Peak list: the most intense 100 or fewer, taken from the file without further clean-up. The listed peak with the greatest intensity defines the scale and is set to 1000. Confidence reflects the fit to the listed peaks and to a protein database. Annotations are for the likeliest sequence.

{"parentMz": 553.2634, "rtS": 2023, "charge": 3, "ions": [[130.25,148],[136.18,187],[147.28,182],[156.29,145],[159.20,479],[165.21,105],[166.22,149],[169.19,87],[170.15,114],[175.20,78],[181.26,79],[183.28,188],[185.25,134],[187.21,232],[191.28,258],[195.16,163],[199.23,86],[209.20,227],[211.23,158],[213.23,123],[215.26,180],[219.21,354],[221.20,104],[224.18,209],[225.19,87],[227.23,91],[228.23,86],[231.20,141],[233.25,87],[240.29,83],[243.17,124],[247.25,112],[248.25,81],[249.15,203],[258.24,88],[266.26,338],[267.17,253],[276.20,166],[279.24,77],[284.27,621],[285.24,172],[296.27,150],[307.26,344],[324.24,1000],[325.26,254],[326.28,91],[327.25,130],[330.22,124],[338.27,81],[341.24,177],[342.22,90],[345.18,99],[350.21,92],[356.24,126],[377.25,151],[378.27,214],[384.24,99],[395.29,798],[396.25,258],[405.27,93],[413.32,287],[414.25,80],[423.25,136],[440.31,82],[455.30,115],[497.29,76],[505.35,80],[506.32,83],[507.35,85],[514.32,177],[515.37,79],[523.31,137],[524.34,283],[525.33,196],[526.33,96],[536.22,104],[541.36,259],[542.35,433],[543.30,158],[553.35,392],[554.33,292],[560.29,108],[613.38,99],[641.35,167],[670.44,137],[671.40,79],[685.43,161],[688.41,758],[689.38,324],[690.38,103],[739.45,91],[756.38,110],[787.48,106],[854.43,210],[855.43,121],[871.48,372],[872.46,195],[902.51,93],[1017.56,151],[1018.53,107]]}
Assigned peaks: 147.28 y1+ +K, 284.27 y2+ +H, 413.32 y3+ +E, 541.36 y4+ +Q, 688.41 y5+ +F, 787.48 y6+ +V, 902.51 y7+ +D, 1017.56 y8+ +D, 324.24 b2+ +WH, 395.29 b3+ +A, 542.35 b4+ +F, 641.35 b5+ +V, 871.48 b7+ +DD, 266.26 y2-H2O+, 523.31 y4-H2O+, 670.44 y5-H2O+, 377.25 b3-H2O+, 296.27 a2+, 524.34 b4-H2O+ or y4-NH3+, 756.38 b6+ or b12++, 159.20 W immonium, 414.25 y3+ isotope, 543.30 b4+ isotope, 689.38 y5+ isotope, 872.46 b7+ isotope, 1018.53 y8+ isotope
Proposed peptide: WHAFVDDVFQEHK
Probability correct: 99%
Alternative assignments: none in contention
Modifications: none
Molecular formula: C78H104N20O21
Calculated mass: 1656.7685 Da
Intensity explained: 43%
Bond coverage: 11 of 12
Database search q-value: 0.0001
Protein: Phenoloxidase subunit A3 (406155, A0A8U1BYZ9)
Stretches of unproven order: W1-H2

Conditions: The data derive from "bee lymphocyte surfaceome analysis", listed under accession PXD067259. Sample organism: Apis mellifera. The sample: material: hemocytes; extract: cell-surface tryptic shaving peptides. The protease used was trypsin. Fragmentation: HCD; instrument: Orbitrap Exploris 240. Low-resolution MS/MS; allow 0.5 m/z on fragment masses.